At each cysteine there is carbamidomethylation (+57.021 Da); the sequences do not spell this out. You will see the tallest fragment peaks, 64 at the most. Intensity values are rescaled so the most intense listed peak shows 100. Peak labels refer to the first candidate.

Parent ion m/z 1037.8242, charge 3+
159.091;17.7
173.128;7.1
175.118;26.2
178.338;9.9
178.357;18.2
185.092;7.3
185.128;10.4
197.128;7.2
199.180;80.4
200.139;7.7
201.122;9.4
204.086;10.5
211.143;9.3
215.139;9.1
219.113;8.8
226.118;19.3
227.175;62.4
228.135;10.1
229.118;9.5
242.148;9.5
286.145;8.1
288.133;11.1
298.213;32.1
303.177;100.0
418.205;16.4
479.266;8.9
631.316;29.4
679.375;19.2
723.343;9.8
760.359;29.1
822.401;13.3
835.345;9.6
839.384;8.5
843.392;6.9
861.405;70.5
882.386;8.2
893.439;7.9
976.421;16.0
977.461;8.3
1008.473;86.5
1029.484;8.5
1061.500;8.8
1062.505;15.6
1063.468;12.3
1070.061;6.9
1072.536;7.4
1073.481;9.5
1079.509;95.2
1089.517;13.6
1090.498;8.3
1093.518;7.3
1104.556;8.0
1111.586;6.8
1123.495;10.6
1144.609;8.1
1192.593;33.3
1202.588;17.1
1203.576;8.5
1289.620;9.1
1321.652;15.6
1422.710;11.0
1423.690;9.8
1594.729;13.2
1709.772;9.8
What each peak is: 173.128 int(IS-CO) | 175.118 y1 | 185.128 int(IA) | 199.180 a2 | 201.122 int(IS) | 219.113 int(AF) | 227.175 b2 | 229.118 int(ID) | 286.145 y2-NH3 | 298.213 b3 | 303.177 y2 | 418.205 y3 | 631.316 y5 | 760.359 y6 | 843.392 y7-H2O | 861.405 y7 | 1008.473 y8 | 1061.500 y9-H2O | 1079.509 y9 | 1089.517 b9 | 1192.593 y10 | 1202.588 b10 | 1289.620 b11 | 1321.652 y11 | 1594.729 y14 | 1709.772 y15
Assignment: LIAFYDDNHISIDGDTEIAFTENVDQR
Confidence: high, 99%
Not ruled out: nothing close
PTMs: none; Chemical formula: C136H203N35O49; Mass error: +1.2 ppm; Explained intensity: 67%; Backbone bonds with an ion: 17 of 26; Measured neutral mass: 3110.451 Da; Residues the ladder does not order: F4-H9, G14-T16, N23-V24

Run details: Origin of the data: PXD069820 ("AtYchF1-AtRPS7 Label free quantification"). The sample was sourced from Arabidopsis thaliana. Sample details: material: whole seedlings; time: 11 days old. The digesting enzyme was trypsin. Fragmentation by HCD; spectra measured on Orbitrap Fusion Lumos.